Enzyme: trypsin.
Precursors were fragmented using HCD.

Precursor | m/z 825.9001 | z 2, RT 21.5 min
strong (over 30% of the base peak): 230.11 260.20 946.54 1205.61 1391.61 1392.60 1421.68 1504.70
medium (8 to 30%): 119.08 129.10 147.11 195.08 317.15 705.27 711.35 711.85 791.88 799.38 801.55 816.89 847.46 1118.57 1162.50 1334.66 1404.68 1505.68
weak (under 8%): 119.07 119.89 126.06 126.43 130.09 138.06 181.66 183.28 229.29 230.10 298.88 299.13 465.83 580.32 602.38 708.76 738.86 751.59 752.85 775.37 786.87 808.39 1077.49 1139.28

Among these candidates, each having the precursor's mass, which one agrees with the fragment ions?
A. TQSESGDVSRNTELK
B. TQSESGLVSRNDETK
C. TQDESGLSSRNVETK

The answer is A, TQSESGDVSRNTELK. b and y ion matches: 16 for A, 11 for B and 7 for C.

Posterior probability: 99%
Peak annotations:
ion	m/z
y1 +K	147.11
y2 +L	260.20
y7	847.46
y8 +V	946.54
y10 +GD	1118.57
y11 +S	1205.61
y12 +E	1334.66
y13 +S	1421.68
y13^2	711.35
y14^2 +Q	775.37
b2 +TQ	230.11
b3 +S	317.15
b7	705.27
b13	1391.61
b14 +L	1504.70
b14^2	752.85
y1-H2O	129.10
y1-NH3	130.09
y13-NH3	1404.68
b3-H2O	299.13
parent-H2O^2	816.89
y13^2 M+1	711.85